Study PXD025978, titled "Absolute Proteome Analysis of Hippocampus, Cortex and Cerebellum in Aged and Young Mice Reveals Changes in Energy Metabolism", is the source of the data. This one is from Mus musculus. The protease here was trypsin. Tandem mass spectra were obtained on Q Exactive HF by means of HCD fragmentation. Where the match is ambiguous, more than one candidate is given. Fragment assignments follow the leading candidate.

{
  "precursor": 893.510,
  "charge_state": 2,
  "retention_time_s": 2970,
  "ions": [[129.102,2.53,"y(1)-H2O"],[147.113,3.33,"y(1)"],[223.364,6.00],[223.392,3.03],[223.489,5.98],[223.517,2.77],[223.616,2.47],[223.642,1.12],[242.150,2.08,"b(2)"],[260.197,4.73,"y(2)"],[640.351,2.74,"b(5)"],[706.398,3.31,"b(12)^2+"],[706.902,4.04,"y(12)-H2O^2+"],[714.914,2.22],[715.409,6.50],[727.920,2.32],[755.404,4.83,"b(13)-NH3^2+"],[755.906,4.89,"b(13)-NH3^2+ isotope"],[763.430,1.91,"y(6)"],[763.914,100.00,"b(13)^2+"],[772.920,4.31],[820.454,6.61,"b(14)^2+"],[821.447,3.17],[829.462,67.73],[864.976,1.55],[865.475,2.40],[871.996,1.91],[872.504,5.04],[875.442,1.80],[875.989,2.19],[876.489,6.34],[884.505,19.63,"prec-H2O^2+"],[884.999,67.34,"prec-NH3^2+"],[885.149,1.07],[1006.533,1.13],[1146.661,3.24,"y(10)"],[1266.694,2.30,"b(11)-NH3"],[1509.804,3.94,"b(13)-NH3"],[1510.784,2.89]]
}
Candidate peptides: {"LQNQRGGRIFLQDIK": "90%"}
Mods: none; Molecular formula: C78H132N26O22; Share of listed intensity explained: 64%; Cleavages seen: 6 of 14; Protein: Ferritin heavy chain (Fth1, P09528); Protein's organism: Mus musculus; Order not fixed by the main ion series: L1-Q2, N3-R5, G6-I9, F10-Q12